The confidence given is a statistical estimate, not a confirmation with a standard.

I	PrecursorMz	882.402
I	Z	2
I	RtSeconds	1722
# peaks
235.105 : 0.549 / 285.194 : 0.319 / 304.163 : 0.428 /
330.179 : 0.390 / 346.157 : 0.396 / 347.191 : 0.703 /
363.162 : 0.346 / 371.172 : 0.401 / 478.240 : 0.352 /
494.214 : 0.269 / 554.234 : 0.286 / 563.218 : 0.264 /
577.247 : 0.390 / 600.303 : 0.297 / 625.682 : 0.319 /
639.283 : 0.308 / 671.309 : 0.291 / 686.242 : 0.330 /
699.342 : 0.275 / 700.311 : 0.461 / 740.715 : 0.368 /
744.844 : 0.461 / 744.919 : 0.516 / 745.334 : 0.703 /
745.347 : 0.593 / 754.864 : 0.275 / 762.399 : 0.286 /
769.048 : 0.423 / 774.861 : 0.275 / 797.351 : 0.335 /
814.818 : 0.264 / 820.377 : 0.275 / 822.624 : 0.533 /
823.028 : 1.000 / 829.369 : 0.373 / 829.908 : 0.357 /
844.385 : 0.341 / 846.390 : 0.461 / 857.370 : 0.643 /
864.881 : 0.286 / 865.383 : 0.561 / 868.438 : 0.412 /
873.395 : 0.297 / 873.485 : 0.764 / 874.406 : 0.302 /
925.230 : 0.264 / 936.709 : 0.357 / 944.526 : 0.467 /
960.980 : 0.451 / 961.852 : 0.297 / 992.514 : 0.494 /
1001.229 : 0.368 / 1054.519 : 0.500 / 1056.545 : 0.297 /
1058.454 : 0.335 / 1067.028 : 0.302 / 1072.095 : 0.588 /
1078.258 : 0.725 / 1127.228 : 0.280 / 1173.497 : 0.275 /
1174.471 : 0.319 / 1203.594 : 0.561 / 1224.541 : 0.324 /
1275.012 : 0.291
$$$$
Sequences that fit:
  FQSMTDYGKDLMEKA | confident
Mods: none; Elemental formula: C76H118N18O26S2; Monoisotopic mass: 1762.7906 Da; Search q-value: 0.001; Taxon: Mus musculus; Observed mass: 1762.789 Da; Order taken from the database: F1-Q2, T5-D6, Y7-K9, E13-A15
Ion assignments: y3 = 347.191, b3 = 363.162, y4 = 478.240, b4 = 494.214, b5-H2O = 577.247, b12-H2O++ = 700.311, y13++ = 744.844, y13++ isotope = 745.347, b14-NH3++ = 829.369, precursor-H2O++ = 873.395, y9 = 1054.519, b9 = 1058.454, b10 = 1173.497

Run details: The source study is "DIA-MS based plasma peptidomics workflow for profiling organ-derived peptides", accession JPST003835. The sample under study is from Mus musculus. Sample details: material: plasma; extract: endogenous peptide extract. The workflow contained no protease digestion step. Source instrument: timsTOF HT.